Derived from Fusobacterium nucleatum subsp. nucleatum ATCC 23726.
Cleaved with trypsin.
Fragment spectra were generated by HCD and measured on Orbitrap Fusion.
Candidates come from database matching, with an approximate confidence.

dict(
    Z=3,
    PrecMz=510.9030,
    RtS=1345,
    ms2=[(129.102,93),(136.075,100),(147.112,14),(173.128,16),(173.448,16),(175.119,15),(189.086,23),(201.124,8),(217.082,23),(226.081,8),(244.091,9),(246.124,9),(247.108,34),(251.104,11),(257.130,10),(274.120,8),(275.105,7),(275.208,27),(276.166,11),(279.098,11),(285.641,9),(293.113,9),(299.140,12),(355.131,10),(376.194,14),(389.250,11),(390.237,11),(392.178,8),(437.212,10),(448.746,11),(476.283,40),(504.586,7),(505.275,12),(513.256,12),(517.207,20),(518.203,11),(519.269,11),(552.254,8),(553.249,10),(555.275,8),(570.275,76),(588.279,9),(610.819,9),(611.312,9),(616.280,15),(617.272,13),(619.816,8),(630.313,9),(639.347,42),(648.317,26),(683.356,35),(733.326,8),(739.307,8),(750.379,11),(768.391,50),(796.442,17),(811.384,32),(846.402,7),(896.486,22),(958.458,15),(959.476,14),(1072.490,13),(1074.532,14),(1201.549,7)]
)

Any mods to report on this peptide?
No reportable modification.

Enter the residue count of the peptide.
12 residues.

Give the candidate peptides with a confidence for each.
LSEENFYEEDKK
Posterior probability: 99%

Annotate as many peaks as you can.
129.102  y1-H2O
136.075  immonium Y
147.112  y1
173.128  a2
201.124  b2
275.208  y2
390.237  y3
519.269  y4
630.313  y5-H2O
648.317  y5
811.384  y6
958.458  y7
1072.490  y8
1201.549  y9
Probable co-eluting peptide: QYENVKEYSLTR (3+), giving y1 175.119, y2 276.166, y3 389.250, y4 476.283, y5 639.347, y6 768.391, y7 896.486